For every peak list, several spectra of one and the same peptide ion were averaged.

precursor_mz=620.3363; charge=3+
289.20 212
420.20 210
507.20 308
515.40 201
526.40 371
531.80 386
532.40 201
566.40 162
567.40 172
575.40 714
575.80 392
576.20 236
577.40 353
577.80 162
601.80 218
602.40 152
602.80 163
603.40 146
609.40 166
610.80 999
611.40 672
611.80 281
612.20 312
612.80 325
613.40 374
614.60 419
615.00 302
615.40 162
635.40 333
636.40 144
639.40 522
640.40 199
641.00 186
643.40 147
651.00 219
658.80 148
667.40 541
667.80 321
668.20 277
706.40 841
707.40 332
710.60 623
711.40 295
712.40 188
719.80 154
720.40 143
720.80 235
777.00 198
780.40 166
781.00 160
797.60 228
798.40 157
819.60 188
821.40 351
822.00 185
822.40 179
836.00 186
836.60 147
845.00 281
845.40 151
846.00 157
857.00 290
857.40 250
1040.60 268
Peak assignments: y(3) +AAK at 289.20; y(4) +M at 420.20; y(5) +S at 507.20; y(6) +Q at 635.40; y(7) +A at 706.40; y(8) +I at 819.60; y(10) 2+ +NE at 531.80; y(11) 2+ +S at 575.40; y(12) 2+ +A at 610.80; y(13) 2+ +L at 667.40; y(15) 2+ +LL at 780.40; y(16) 2+ +E at 845.00; b(5) at 526.40; b(6) +L at 639.40; b(7) +A at 710.60; b(8) +S at 797.60; b(10) +NE at 1040.60; b(11) 2+ +I at 577.40; b(12) 2+ +A at 612.80; b(14) 2+ +QS at 720.40; b(16) 2+ +MA at 821.40; b(17) 2+ +A at 857.00; b(15)-H2O 2+ at 777.00; precursor-H2O 3+ at 614.60; y(6) isotope at 636.40; b(6) isotope at 640.40; y(7) isotope at 707.40; b(7) isotope at 711.40
Proposed sequence: AVELLLASNEIAQSMAAK (0.99)
Monoisotopic mass: 1857.9870 Da
Bond coverage: 14 of 17
Order not fixed by the main ion series: A1-V2, N9-E10

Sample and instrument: Sampled organism(s): Danio rerio. Peptides were fragmented with CID. Fragment masses are of low resolution, good to about 0.5 m/z.